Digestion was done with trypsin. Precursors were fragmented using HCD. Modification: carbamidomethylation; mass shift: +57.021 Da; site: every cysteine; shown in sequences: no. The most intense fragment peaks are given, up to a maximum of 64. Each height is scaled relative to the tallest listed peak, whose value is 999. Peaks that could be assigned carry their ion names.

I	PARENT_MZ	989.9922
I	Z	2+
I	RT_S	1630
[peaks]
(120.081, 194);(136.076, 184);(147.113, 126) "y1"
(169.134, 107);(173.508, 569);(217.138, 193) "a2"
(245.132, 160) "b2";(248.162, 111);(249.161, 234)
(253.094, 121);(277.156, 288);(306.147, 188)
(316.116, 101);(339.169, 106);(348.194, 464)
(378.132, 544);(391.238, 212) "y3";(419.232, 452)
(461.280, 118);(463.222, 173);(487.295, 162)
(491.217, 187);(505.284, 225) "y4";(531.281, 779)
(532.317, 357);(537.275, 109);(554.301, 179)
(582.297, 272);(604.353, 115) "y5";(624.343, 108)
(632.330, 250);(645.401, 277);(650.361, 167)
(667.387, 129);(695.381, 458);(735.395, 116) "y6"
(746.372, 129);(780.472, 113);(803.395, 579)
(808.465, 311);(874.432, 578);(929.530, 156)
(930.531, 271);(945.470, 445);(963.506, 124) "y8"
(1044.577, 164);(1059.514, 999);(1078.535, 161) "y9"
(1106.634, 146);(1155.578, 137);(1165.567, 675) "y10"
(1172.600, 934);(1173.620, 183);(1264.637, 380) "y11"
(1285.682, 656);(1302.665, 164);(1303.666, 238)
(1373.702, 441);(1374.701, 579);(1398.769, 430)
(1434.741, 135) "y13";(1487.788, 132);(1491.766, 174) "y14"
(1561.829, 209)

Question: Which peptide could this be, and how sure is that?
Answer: IMDQGGLVSDDIMVNMIK (99%)

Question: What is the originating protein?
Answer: Adenylate kinase (ADK1, P07170), residues 58 to 75.

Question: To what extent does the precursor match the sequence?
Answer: Error in ppm: +6.3 (calculated m/z 989.9860).

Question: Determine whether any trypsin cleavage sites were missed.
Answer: Zero missed sites.

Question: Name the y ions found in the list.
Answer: y1, y3, y4, y5, y6, y8, y9, y10, y11, y13 and y14.